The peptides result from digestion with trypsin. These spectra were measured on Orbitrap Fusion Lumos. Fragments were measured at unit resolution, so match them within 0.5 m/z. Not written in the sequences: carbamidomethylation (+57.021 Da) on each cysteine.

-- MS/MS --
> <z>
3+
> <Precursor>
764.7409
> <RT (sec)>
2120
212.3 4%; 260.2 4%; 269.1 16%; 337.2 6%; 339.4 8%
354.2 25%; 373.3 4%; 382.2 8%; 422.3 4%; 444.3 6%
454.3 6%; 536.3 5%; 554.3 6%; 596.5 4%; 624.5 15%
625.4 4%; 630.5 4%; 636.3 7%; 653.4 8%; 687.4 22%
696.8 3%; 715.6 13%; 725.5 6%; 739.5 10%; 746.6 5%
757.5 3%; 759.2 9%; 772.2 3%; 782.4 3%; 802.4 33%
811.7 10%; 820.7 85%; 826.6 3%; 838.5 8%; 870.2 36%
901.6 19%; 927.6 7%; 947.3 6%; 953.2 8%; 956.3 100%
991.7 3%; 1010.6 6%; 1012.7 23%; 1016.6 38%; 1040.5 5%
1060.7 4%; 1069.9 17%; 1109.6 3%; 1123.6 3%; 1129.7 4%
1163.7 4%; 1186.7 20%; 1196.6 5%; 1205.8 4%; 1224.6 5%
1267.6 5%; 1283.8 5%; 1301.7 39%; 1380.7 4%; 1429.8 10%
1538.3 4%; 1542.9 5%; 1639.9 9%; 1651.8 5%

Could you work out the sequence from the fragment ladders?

The precursor ion (m/z 764.7409, charge 3+) has a neutral mass of 2291.201 Da.

y series | from C-terminus | start H2O + H+ (19.018):
y2 260.2: +241.2 = a gap consistent with K/Q + L/I
y3 373.3: +113.1 = L/I
y4 444.3: +71.0 = A
y(n) 630.5: +186.2 = a gap consistent with W, or A + D, or E + G, or S + V
y(n) 687.4: +56.9 = G
y(n) 802.4: +115.0 = D
y(n) 901.6: +99.2 = V
y(n) 1016.6: +115.0 = D
y(n) 1129.7: +113.1 = L/I
y(n) 1186.7: +57.0 = G
y(n) 1301.7: +115.0 = D
y(n) 1429.8: +128.1 = K/Q
y(n) 1542.9: +113.1 = L/I
y(n) 1639.9: +97.0 = P
Delta mass, final y ion to intact peptide (MH+): 652.3 = a gap that this step does not resolve

Starting from a proton (1.007), the b series reads from the N-terminus:
b(n) 269.1: +268.1 = a gap consistent with H + M
b(n) 382.2: +113.1 = L/I
b(n) 554.3: +172.1 = a gap consistent with A + T, or D + G
b(n) 653.4: +99.1 = V
b(n) 991.7: +338.3 = a gap that this step does not resolve
b(n) 1163.7: +172.0 = a gap consistent with A + T, or D + G

The steps fix <268.1>L<172.1>VPL(K/Q)DGLDVDG<186.2>AL<241.2>, where a mass stands for residues that they leave open. Any L could be I.

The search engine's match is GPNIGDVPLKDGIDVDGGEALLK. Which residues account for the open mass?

The gap of 268.1 is GPN, calculated 268.117.
The gap of 172.1 is GD, calculated 172.048.
The gap of 186.2 is GE, calculated 186.064.
The gap of 241.2 is LK, calculated 241.179.
Peptide mass: 2291.201 Da (calculated).

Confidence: confident, 99%
Peaks accounted for: y2 at 260.2, y3 at 373.3, y4 at 444.3, y6 at 630.5, y7 at 687.4, y8 at 802.4, y9 at 901.6, y10 at 1016.6, y11 at 1129.7, y12 at 1186.7, y13 at 1301.7, y14 at 1429.8, y14++ at 715.6, y15 at 1542.9, y15++ at 772.2, y16 at 1639.9, y16++ at 820.7, y17++ at 870.2, y18++ at 927.6, y19++ at 956.3, y20++ at 1012.7, y21++ at 1069.9, b3 at 269.1, b4 at 382.2, b6 at 554.3, b7 at 653.4, b10 at 991.7, b12 at 1163.7, y13-H2O at 1283.8, y16-H2O++ at 811.7, y21-H2O++ at 1060.7, b5-NH3 at 422.3, b6-H2O at 536.3, b7-NH3 at 636.3, a4 at 354.2